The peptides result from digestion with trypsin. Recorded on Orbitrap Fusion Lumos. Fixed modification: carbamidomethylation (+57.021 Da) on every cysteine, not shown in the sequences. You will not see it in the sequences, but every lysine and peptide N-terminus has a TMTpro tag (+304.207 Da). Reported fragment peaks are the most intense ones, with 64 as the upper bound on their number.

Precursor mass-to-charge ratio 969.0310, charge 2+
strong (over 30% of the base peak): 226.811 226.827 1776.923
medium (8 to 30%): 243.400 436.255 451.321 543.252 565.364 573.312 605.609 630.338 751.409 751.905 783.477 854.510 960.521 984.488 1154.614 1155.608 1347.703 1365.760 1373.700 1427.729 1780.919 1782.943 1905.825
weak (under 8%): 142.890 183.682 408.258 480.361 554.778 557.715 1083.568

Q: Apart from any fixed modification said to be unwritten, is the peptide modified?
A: No modification to report.

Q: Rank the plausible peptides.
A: MHGPQEVAFANK, probability 0.99

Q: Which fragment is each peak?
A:
mz,ion
451.32,y1
565.36,y2
783.48,y4
854.51,y5
751.41,y11^2
436.26,b1
573.31,b2
630.34,b3
984.49,b6
1083.57,b7
1154.61,b8
1347.70,y10-17
408.26,a1
960.52,precursor-17^2
751.91,y11^2 iso1
1155.61,b8 iso1